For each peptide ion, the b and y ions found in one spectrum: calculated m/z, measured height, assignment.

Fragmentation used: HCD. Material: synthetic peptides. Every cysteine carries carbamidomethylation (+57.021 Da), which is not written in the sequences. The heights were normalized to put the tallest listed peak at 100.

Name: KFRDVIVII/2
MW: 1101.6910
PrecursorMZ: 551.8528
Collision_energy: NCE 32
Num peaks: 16
132.102 13 y1
245.186 26 y2
274.153 1 b4++
323.687 3 b5++
380.229 27 b6++
414.271 1 y7++
429.763 48 b7++
432.272 2 b3
486.305 11 b8++
547.299 4 b4
646.367 10 b5
759.451 46 b6
827.535 1 y7
858.520 100 b7
971.604 19 b8
974.603 2 y8

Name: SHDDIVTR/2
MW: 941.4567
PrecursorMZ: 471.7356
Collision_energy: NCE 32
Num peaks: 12
175.119 19 y1
225.098 65 b2
276.167 4 y2
340.125 7 b3
375.235 10 y3
428.220 50 y7++
455.152 8 b4
488.319 22 y4
568.236 3 b5
603.346 28 y5
667.305 2 b6
718.373 100 y6

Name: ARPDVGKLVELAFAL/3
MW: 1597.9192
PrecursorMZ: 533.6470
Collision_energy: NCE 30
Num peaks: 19
132.102 100 y1
203.139 66 y2
228.146 27 b2
350.207 7 y3
419.251 3 b8++
440.225 15 b4
468.785 4 b9++
533.306 24 b10++
539.294 15 b5
589.848 28 b11++
596.315 7 b6
625.367 84 b12++
663.371 8 y6
698.901 35 b13++
724.410 13 b7
734.420 6 b14++
837.494 7 b8
936.562 10 b9
1065.605 5 b10

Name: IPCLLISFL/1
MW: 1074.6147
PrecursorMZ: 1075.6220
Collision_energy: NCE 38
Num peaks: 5
211.144 14 b2
371.175 100 b3
484.259 45 b4
597.343 8 b5
962.538 9 y8